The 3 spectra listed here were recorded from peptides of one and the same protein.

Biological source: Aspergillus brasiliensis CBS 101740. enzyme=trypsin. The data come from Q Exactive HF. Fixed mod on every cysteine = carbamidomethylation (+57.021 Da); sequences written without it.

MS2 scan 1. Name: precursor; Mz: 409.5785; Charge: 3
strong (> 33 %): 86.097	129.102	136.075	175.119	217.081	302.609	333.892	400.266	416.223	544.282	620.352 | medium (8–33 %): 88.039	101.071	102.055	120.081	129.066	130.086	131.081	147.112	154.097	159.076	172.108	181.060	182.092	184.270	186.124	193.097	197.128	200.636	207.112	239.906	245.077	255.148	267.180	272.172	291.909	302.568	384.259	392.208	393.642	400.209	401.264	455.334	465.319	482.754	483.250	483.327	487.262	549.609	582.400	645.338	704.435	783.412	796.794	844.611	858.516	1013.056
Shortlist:
1) GKVVVVTGASGPR (very high)
Marked peaks:
y(1): 175.12
b(2): 186.12
y(2)-NH3: 255.15
b(3)-H2O: 267.18
y(2): 272.17
b(4): 384.26
y(4): 416.22
a(5): 455.33
b(5)-H2O: 465.32
b(5): 483.33
y(5): 487.26
y(6): 544.28
b(6): 582.40
y(7): 645.34

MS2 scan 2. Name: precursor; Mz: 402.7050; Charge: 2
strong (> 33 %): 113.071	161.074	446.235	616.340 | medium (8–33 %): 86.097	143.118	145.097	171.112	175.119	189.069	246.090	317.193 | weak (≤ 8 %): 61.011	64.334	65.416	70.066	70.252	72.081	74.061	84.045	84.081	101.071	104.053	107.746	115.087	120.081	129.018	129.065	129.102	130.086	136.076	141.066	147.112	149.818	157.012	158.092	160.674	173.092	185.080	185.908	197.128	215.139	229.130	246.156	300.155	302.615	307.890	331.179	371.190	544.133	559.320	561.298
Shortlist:
1) GMGIEAAR (very high)
Marked peaks:
E-H2O immonium: 84.05
L/I immonium: 86.10
M immonium: 104.05
int(GI-CO): 143.12
y(1)-NH3: 158.09
a(2): 161.07
int(GI): 171.11
y(1): 175.12
b(2): 189.07
y(2)-NH3: 229.13
b(3): 246.09
y(2): 246.16
int(GIE): 300.16
y(3): 317.19
int(GIEA): 371.19
y(4): 446.24
y(5): 559.32
y(6): 616.34

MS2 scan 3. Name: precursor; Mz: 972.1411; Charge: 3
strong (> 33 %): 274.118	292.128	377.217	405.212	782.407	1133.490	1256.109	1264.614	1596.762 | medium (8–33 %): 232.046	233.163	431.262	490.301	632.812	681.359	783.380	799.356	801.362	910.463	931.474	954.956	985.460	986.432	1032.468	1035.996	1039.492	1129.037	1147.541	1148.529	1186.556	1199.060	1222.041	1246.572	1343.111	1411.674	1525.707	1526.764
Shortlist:
1) GSFIITSSMSGHIANFPQEQTSYNVAK (very high)
Marked peaks:
b(3)-H2O: 274.12
b(3): 292.13
a(4): 377.22
b(4): 405.21
y(4): 431.26
y(11)²⁺: 632.81
y(6): 681.36
y(7): 782.41
y(8): 910.46
y(9): 1039.49
y(21)²⁺: 1148.53
y(22)²⁺: 1199.06
y(11): 1264.61
y(12): 1411.67
y(13): 1525.71
y(14): 1596.76

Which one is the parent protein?
L-xylulose reductase (ASPBRDRAFT_46084, A0A1L9UB81).

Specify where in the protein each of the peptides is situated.
GKVVVVTGASGPR (58-70), GMGIEAAR (71-78), GSFIITSSMSGHIANFPQEQTSYNVAK (191-217).

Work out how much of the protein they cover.
Coverage: 48 of 305 residues, 16%.